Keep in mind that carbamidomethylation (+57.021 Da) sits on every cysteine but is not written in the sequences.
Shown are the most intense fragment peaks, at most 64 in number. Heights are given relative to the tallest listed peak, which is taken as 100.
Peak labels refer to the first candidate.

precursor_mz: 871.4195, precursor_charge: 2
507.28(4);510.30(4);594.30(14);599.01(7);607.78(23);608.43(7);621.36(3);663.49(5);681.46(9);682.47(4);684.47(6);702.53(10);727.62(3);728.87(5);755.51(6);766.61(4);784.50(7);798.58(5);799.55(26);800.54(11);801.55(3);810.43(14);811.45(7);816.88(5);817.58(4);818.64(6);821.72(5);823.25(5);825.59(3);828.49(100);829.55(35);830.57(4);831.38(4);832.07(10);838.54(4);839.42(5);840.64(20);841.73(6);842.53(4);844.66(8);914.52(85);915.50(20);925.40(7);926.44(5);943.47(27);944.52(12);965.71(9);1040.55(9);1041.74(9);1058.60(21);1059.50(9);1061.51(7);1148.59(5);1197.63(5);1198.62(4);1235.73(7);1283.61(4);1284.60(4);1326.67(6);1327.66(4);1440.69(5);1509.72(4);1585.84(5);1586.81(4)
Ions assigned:
m/z 507.28: y5
m/z 510.30: b5-18
m/z 594.30: y6
m/z 607.78: y11^2
m/z 681.46: y7
m/z 682.47: y7 isotope
m/z 684.47: b6
m/z 799.55: b7
m/z 800.54: b7 isotope
m/z 810.43: y8-18
m/z 828.49: y8
m/z 829.55: y8 isotope
m/z 914.52: b8
m/z 915.50: b8 isotope
m/z 925.40: y9-18
m/z 943.47: y9
m/z 944.52: y9 isotope
m/z 1040.55: y10-18
m/z 1058.60: y10
m/z 1059.50: y10 isotope
m/z 1061.51: b9
m/z 1148.59: b10
m/z 1197.63: y11-17
m/z 1198.62: y11-17 isotope
m/z 1235.73: b11
m/z 1326.67: y12-17
m/z 1327.66: y12-17 isotope
Matches:
1) TALLERDDFSSGTSSR (99%)
Mods: none
Elemental formula: C71H116N22O29
Explained intensity: 69%
Backbone bonds with an ion: 7 of 15
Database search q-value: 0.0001
Protein: Glycerol-3-phosphate dehydrogenase (GPD2, F1NCA2)
Protein's organism: Gallus gallus
Precursor neutral mass: 1740.824 Da
Order taken from the database: T1-E5, G12-R16

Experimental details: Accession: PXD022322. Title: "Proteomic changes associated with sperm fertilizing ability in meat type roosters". The biological material was derived from Gallus gallus. Sperm proteins separated by SDS-PAGE, gel slices reduced, alkylated, trypsin digested; nanoLC (C18, 90 min gradient) on LTQ Orbitrap Velos, positive DDA, CID, triplicate injections. Sample conditions: material: spermatozoa. The peptides come from proteins digested with trypsin. Measured on LTQ Orbitrap Velos. Fragment masses are of low resolution, good to about 0.5 m/z.